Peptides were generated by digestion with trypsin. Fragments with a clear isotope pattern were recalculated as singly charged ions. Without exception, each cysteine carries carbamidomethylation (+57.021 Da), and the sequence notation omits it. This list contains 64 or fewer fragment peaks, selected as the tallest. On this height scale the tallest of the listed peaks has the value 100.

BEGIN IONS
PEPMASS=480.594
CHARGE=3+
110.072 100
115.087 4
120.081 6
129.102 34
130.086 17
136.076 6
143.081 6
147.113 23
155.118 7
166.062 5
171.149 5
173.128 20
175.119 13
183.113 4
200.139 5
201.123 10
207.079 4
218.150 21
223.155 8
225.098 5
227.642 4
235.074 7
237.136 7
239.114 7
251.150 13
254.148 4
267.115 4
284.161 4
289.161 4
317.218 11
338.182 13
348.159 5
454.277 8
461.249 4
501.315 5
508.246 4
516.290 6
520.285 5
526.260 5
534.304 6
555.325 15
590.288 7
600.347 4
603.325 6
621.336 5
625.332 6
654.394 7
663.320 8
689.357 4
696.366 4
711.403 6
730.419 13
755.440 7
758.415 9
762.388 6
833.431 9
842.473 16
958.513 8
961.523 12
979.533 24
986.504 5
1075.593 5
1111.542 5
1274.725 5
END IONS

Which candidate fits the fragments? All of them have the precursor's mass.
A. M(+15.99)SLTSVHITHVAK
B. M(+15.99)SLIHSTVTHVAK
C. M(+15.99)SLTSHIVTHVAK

Option B: M(+15.99)SLIHSTVTHVAK. b and y ions with a match: 9 for A, 13 for B and 10 for C.

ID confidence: very strong
Explained peaks:
m/z 147.113: y1
m/z 218.150: y2
m/z 317.218: y3
m/z 454.277: y4
m/z 227.642: y4^2+
m/z 555.325: y5
m/z 654.394: y6
m/z 755.440: y7
m/z 842.473: y8
m/z 979.533: y9
m/z 235.074: b2
m/z 348.159: b3
m/z 986.504: b9
m/z 129.102: y1-18
m/z 130.086: y1-17
m/z 200.139: y2-18
m/z 201.123: y2-17
m/z 961.523: y9-18
m/z 1075.593: y10-17
m/z 1274.725: y12-18
m/z 284.161: b3-64
m/z 534.304: b5-64
m/z 621.336: b6-64
m/z 207.079: a2
m/z 223.155: internal-IH-28
m/z 225.098: internal-HS
m/z 237.136: internal-HV
m/z 239.114: internal-TH
m/z 251.150: internal-IH
m/z 338.182: internal-IHS
m/z 110.072: imm. H